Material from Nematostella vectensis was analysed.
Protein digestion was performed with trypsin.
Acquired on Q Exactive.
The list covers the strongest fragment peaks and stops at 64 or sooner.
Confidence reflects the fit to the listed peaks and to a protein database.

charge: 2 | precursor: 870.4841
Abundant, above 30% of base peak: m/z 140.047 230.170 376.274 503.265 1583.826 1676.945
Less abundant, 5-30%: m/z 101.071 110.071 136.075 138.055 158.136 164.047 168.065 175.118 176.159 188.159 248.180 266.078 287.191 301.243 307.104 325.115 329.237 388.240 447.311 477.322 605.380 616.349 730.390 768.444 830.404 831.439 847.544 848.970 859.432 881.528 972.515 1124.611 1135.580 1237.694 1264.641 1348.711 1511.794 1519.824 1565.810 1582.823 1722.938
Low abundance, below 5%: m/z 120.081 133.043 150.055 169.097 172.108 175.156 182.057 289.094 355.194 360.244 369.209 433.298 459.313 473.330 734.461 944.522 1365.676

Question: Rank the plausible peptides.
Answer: (tmt)-GTDINELYQTK(tmt) - almost certain

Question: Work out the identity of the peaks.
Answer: [(376.274, "y1"), (477.322, "y2"), (605.380, "y3"), (768.444, "y4"), (881.528, "y5"), (1124.611, "y7"), (1237.694, "y8"), (287.191, "b1"), (388.240, "b2"), (503.265, "b3"), (616.349, "b4"), (730.390, "b5"), (859.432, "b6"), (972.515, "b7"), (1135.580, "b8"), (459.313, "y2-H2O"), (360.244, "a2"), (831.439, "a6"), (944.522, "a7"), (101.071, "imm Q"), (136.075, "imm Y"), (230.170, "intact tag")]

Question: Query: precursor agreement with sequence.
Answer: Theoretical m/z 870.4826; mass error +1.7 ppm.